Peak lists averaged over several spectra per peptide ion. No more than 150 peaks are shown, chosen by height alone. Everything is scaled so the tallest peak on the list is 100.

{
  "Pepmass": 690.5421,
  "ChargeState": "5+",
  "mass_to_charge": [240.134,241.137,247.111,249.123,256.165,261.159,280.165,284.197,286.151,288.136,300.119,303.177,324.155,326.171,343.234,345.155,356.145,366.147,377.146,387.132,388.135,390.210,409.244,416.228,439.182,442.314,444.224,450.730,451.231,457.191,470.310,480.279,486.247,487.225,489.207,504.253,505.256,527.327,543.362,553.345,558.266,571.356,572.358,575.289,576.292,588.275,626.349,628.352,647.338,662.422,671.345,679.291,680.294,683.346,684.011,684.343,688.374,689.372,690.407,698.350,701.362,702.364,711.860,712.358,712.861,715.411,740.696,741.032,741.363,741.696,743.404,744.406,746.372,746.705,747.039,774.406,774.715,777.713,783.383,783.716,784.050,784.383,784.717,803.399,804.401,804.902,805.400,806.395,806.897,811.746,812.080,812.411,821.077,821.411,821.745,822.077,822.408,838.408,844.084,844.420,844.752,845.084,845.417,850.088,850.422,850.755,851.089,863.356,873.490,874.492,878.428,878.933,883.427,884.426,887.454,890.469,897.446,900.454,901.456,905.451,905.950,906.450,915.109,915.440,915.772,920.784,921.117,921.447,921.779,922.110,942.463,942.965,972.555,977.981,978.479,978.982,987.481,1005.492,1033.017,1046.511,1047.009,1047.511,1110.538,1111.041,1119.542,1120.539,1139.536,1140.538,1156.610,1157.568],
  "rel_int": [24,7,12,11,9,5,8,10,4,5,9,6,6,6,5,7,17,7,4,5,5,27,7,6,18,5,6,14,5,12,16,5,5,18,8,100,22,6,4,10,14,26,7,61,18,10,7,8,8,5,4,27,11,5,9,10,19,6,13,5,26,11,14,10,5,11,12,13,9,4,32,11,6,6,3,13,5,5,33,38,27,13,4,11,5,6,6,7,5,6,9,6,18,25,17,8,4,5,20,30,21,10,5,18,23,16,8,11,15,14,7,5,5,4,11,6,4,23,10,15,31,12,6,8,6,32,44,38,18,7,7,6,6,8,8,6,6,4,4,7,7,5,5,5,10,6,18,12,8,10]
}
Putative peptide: RLSLTPMGTQAHEWFQAHQQ(deam)ISPDLANSQR [80%] / RLSLTPMGTQAHEWFQAHQ(deam)QISPDLANSQR [15%]
Species: Escherichia coli
Explained peaks (first sequence): 286.151 y2-NH3, 300.119 internal SPD, 303.177 y2, 326.171 internal PDL, 390.210 y3, 442.314 a4, 450.730 y8 2+, 451.231 y8 2+ M+1, 470.310 b4, 486.247 y4-H2O, 487.225 y4-NH3, 504.253 y4, 505.256 y4 M+1, 543.362 a5, 553.345 b5-H2O, 558.266 y5-NH3, 571.356 b5, 572.358 b5 M+1, 575.289 y5, 576.292 y5 M+1, 647.338 b12 2+, 671.345 y6-NH3, 688.374 y6, 689.372 y6 M+1, 711.860 b13 2+, 712.358 b13 2+ M+1, 712.861 b13 2+ M+2, 740.696 b19 3+, 741.032 b19 3+ M+1, 741.363 b19 3+ M+2, 741.696 b19 3+ M+3, 783.383 y14 2+, 803.399 y7, 804.401 y7 M+1, 804.902 b14 2+, 805.400 b14 2+ M+1, 838.408 y15-H2O 2+, 878.428 b15 2+, 878.933 b15 2+ M+1, 883.427 y8-NH3, 884.426 y8-NH3 M+1, 900.454 y8, 901.456 y8 M+1, 942.463 b16 2+, 942.965 b16 2+ M+1, 977.981 b17 2+, 978.479 b17 2+ M+1, 978.982 b17 2+ M+2, 987.481 y9, 1046.511 b18 2+, 1047.009 b18 2+ M+1, 1047.511 b18 2+ M+2, 1110.538 b19 2+, 1111.041 b19 2+ M+1, 1156.610 b11

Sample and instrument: The sample originates from Escherichia coli. Fragmentation used: HCD.